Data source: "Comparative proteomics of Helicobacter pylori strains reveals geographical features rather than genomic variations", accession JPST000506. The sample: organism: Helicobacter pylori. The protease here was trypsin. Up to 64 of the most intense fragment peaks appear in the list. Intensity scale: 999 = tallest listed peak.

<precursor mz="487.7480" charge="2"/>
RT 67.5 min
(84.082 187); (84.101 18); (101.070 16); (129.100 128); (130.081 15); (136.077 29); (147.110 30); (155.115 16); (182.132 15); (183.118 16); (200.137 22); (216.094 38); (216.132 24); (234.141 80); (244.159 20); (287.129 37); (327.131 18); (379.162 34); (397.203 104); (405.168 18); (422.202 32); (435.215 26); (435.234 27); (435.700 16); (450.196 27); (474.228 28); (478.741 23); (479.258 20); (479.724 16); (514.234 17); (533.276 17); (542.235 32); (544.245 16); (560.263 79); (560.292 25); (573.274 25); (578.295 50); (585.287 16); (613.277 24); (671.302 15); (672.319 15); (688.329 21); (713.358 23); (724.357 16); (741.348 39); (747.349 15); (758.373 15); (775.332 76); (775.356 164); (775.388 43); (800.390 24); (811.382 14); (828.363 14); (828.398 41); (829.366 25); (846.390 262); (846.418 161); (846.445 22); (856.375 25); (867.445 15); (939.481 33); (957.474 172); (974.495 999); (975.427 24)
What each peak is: {"y1": 147.11, "y2": 234.14, "y3": 397.20, "y4": 560.26, "y5": 688.33, "y6": 775.36, "y7": 846.39, "b2": 200.14, "b5": 578.30, "b6": 741.35, "b7": 828.40, "y1-H2O": 129.10, "y2-H2O": 216.13, "y5-NH3": 671.30, "y7-NH3": 829.37, "b2-H2O": 182.13, "a6": 713.36, "a7": 800.39, "precursor-H2O++": 478.74, "ASQ internal": 287.13, "ASQY internal": 450.20, "Imm-Q": 101.07, "Imm-Y": 136.08}
Call: KASQYYSK
Match probability: 0.99
PTMs: none | Theoretical neutral mass: 973.4869 Da | Precursor mass error: -5.6 ppm | Intensity explained: 35% | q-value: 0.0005 | Protein match: Beta-lactamase HcpA (hcpA, O25001) | Residues: 119-126 | Species: Helicobacter pylori | Residues the ladder does not order: none